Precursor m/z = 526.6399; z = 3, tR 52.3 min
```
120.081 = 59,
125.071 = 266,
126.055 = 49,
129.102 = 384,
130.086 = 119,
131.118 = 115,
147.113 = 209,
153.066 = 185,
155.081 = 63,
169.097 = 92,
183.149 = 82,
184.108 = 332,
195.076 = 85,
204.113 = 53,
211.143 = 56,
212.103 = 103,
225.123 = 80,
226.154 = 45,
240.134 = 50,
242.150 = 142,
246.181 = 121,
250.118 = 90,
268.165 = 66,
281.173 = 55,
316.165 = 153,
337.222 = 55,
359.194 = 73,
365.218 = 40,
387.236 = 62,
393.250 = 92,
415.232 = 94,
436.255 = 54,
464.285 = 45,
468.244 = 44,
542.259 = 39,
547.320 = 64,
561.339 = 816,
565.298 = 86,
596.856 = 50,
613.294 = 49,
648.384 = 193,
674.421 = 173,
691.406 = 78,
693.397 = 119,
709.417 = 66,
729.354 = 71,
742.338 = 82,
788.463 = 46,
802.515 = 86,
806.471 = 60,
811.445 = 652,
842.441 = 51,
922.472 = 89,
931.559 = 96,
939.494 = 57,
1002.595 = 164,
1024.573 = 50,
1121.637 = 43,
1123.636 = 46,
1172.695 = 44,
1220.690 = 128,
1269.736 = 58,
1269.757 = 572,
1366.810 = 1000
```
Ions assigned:
| m/z | ion |
|---|---|
| 147.113 | y_1 +K |
| 246.181 | y_2 +V |
| 393.250 | y_3 +F |
| 464.285 | y_4 +A |
| 561.339 | y_5 +P |
| 281.173 | y_5(2+) |
| 674.421 | y_6 +L |
| 802.515 | y_7 +K |
| 931.559 | y_8 +E |
| 1002.595 | y_9 +A |
| 1172.695 | y_11 +GI |
| 1269.757 | y_12 +P |
| 1366.810 | y_13 +P |
| 212.103 | b_2 +NP |
| 129.102 | y_1-H2O |
| 130.086 | y_1-NH3 |
| 195.076 | b_2-NH3 |
| 184.108 | a_2 |
| 155.081 | int(PG) |
| 169.097 | int(PA) |
| 183.149 | int(LP-CO) |
| 211.143 | int(LP) |
| 242.150 | int(GIA) |
| 268.165 | int(PGI) |
| 316.165 | int(PAF) |
| 365.218 | int(PPGI) |
| 415.232 | int(PAFV) |
| 436.255 | int(PPGIA) |
| 468.244 | int(PGIAE) |
| 565.298 | int(PPGIAE) |
| 120.081 | immonium F |
Peptide call: NPPPGIAEKLPAFVK
P(correct): 0.99
Modified residues: none | Calculated mass: 1576.8977 Da | Precursor mass error: +0.1 ppm | Intensity explained: 63% | Bonds covered: 12 of 14 | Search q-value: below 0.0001 | Species: Sordaria macrospora | Measured neutral mass: 1576.898 Da | Order not fixed by the main ion series: N1-P2, G5-I6

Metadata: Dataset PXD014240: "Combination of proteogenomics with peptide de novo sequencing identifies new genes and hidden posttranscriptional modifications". The material is from Sordaria macrospora. The sample: strain: R19027 (wild type); genotype: wild type; genome: PRJNA391581; material: mycelium; time: 7 days; medium: BMM liquid medium; method: trypsin digestion, pH 8. Digestion was done with trypsin.